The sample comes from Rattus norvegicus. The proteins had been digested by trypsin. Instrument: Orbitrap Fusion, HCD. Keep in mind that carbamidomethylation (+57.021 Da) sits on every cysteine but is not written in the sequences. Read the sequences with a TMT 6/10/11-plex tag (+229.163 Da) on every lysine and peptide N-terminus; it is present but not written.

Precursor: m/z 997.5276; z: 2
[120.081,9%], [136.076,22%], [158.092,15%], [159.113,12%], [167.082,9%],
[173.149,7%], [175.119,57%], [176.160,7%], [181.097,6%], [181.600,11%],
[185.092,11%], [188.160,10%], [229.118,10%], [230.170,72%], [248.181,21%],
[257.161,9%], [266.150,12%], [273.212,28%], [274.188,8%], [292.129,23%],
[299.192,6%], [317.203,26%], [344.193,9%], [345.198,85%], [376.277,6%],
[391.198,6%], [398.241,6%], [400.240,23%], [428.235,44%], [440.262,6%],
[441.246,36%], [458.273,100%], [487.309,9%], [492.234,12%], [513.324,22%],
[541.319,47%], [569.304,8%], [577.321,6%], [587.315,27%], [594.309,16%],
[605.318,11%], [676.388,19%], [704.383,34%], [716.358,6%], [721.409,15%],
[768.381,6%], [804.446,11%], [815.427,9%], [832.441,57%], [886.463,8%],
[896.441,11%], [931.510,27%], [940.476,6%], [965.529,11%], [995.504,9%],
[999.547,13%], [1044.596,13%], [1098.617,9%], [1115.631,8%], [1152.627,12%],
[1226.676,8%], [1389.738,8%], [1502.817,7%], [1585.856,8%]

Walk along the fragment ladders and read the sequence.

The 2+ precursor ion, m/z 997.5276, has neutral mass 1993.041 Da.

We read the y series from the C-terminus, starting from water plus a proton (19.018):
y1 175.119: +156.101 = R
y2 274.188: +99.069 = V
y4 458.273: +184.085 = a gap consistent with P + S
y5 587.315: +129.042 = E
y6 716.358: +129.043 = E
y7 815.427: +99.069 = V
y8 886.463: +71.036 = A
y9 999.547: +113.084 = L/I
y10 1098.617: +99.070 = V
y11 1226.676: +128.059 = Q
y12 1389.738: +163.062 = Y
y13 1502.817: +113.079 = L/I
Remainder from the last y ion to MH+: 491.23 = a gap consistent with D + M(+15.99), or M + M, after taking off the terminal +229.16

b series | from N-terminus | start H+ (1.007):
b1 345.198: +344.191 = D with the terminal +229.16
b2 492.234: +147.036 = M(+15.99)
b3 605.318: +113.084 = L/I
b4 768.381: +163.063 = Y
b5 896.441: +128.060 = Q
b6 995.504: +99.063 = V

These singly charged ions give only part of the sequence: DM(ox)LYQVLAVEE<gap 184.085>VR. Leu and Ile weigh the same, so both are written L.

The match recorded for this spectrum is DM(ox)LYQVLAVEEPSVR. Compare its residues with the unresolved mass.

184.085 Da is PS, whose residues add up to 184.085.
The whole peptide comes to 1993.039 Da, against 1993.041 measured.

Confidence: 0.99
Peaks accounted for: y1 = 175.119 | y2 = 274.188 | y4 = 458.273 | y5 = 587.315 | y6 = 716.358 | y7 = 815.427 | y8 = 886.463 | y9 = 999.547 | y10 = 1098.617 | y11 = 1226.676 | y12 = 1389.738 | y13 = 1502.817 | b1 = 345.198 | b2 = 492.234 | b3 = 605.318 | b4 = 768.381 | b5 = 896.441 | b6 = 995.504 | y1-NH3 = 158.092 | y2-NH3 = 257.161 | y3-NH3 = 344.193 | y4-H2O = 440.262 | y4-NH3 = 441.246 | y5-H2O = 569.304 | y14-CH4SO = 1585.856 | b2-CH4SO = 428.235 | b3-CH4SO = 541.319 | b4-CH4SO = 704.383 | b5-CH4SO = 832.441 | b6-CH4SO = 931.510 | b7-CH4SO = 1044.596 | b8-CH4SO = 1115.631 | a1 = 317.203 | a3 = 577.321 | prec-CH4SO(2+) = 965.529 | internal-PS-H2O = 167.082 | internal-PS = 185.092 | internal-VE = 229.118 | internal-YQ = 292.129 | internal-YQV = 391.198 | imm(Y) = 136.076 | tag ion = 230.170